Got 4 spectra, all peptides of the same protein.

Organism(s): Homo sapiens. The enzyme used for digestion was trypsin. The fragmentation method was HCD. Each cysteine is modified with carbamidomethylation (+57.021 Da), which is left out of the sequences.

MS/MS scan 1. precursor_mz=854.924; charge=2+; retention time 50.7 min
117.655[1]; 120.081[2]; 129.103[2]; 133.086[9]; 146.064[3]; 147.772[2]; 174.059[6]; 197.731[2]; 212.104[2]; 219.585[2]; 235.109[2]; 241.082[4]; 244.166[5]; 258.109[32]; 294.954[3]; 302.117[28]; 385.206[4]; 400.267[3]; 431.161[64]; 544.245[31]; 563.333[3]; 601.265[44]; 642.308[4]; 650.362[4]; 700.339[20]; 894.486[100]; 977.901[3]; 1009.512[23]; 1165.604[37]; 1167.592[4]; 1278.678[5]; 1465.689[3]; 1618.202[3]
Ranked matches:
1. [+42.0106]-MQELGVDPFSYRPK (0.99)
Ion assignments:
F immonium: 120.081
y_1-H2O: 129.103
a_1: 146.064
b_1: 174.059
int FS: 235.109
y_2: 244.166
int QE: 258.109
b_2: 302.117
int LGVD: 385.206
y_3: 400.267
b_3: 431.161
b_4: 544.245
y_4: 563.333
b_5: 601.265
y_5: 650.362
b_6: 700.339
y_7: 894.486
y_8: 1009.512
y_10: 1165.604
y_11: 1278.678
b_12: 1465.689

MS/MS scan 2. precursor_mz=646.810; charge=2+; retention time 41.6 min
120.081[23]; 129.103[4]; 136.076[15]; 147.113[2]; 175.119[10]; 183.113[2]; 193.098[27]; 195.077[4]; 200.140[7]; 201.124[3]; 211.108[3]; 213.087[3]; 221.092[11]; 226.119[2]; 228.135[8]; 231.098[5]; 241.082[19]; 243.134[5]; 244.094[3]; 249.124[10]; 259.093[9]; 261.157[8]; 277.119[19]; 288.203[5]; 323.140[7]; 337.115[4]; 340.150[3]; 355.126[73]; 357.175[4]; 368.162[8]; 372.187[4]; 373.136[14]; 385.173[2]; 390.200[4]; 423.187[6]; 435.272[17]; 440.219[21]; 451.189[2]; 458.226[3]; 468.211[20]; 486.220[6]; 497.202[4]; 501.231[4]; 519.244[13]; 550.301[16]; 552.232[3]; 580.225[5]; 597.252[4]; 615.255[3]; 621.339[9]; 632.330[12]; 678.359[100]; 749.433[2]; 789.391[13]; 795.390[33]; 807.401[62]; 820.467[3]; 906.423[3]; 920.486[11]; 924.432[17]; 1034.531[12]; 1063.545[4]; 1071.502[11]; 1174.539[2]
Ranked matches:
1. Q[+0.9840]ENLEGADFLR (0.99)
Ion assignments:
F immonium: 120.081
y_1: 175.119
int NL-CO: 200.140
int NL: 228.135
a_2: 231.098
b_2-H2O: 241.082
int LE: 243.134
int EN: 244.094
b_2: 259.093
y_2: 288.203
b_3-H2O: 355.126
int ENL: 357.175
b_3: 373.136
y_3: 435.272
a_4: 458.226
b_4-H2O: 468.211
b_4: 486.220
y_4: 550.301
b_5-H2O: 597.252
y_5: 621.339
y_6: 678.359
y_7-H2O: 789.391
y_7: 807.401
y_8: 920.486
y_9: 1034.531

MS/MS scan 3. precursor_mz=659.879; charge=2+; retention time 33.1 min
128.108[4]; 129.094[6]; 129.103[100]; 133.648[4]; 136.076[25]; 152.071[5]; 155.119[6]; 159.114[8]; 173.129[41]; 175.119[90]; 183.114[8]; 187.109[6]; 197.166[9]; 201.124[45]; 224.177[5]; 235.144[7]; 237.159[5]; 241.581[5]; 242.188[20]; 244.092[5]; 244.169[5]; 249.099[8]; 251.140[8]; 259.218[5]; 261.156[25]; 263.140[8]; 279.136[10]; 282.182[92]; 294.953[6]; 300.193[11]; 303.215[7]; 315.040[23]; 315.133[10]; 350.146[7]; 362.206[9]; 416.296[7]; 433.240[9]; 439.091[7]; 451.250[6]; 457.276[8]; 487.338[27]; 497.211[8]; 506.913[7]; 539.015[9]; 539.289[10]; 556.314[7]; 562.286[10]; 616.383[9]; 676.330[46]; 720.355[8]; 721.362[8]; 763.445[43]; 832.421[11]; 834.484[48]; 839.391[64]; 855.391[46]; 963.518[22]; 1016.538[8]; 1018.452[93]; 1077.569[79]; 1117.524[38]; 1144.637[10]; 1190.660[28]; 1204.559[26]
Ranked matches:
1. KINEAFEALKR (0.99)
Ion assignments:
y_1: 175.119
b_2-H2O: 224.177
b_2: 242.188
y_2: 303.215
int NEA: 315.133
y_3: 416.296
y_4: 487.338
y_9²⁺: 539.289
b_5: 556.314
y_5: 616.383
y_6: 763.445
b_7: 832.421
y_7: 834.484
y_8: 963.518
b_9: 1016.538
y_9: 1077.569
b_10: 1144.637
y_10: 1190.660

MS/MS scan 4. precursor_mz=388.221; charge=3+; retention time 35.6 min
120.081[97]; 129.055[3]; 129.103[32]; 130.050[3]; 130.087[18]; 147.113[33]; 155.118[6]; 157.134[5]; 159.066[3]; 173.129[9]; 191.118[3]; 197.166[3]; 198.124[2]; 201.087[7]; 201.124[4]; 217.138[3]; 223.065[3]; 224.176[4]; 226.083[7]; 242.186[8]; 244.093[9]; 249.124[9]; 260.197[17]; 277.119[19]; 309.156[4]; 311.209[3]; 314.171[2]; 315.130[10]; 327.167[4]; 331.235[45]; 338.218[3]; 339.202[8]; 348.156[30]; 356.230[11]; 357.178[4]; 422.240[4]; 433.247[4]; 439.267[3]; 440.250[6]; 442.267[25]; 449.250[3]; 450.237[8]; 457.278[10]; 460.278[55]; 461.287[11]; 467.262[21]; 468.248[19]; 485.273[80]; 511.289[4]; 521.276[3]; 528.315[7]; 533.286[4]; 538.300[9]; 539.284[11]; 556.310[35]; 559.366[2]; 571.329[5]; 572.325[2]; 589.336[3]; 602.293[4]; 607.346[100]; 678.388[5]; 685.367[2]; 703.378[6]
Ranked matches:
1. KINEAFEALK (0.99)
Ion assignments:
F immonium: 120.081
y_1-H2O: 129.103
y_1-NH3: 130.087
y_1: 147.113
int EA: 201.087
b_2-H2O: 224.176
int NE-H2O: 226.083
b_2: 242.186
int NE: 244.093
int FE-CO: 249.124
y_2: 260.197
int FE: 277.119
int EAL: 314.171
int NEA: 315.130
y_3: 331.235
b_3-H2O: 338.218
b_3-NH3: 339.202
int EAF: 348.156
b_3: 356.230
int INE: 357.178
y_4-H2O: 442.267
a_4: 457.278
y_4: 460.278
b_4-H2O: 467.262
b_4-NH3: 468.248
b_4: 485.273
a_5: 528.315
b_5-H2O: 538.300
b_5-NH3: 539.284
b_5: 556.310
y_5-H2O: 589.336
y_5: 607.346
y_6: 678.388
b_6-H2O: 685.367
b_6: 703.378

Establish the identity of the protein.
Myogenic factor 6 (MYF6, P23409).

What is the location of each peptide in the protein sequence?
KINEAFEALK (108-117), KINEAFEALKR (108-118), MQELGVDPFSYRPK (157-170), QENLEGADFLR (171-181).

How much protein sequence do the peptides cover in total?
They cover 36 of 242 residues (15%).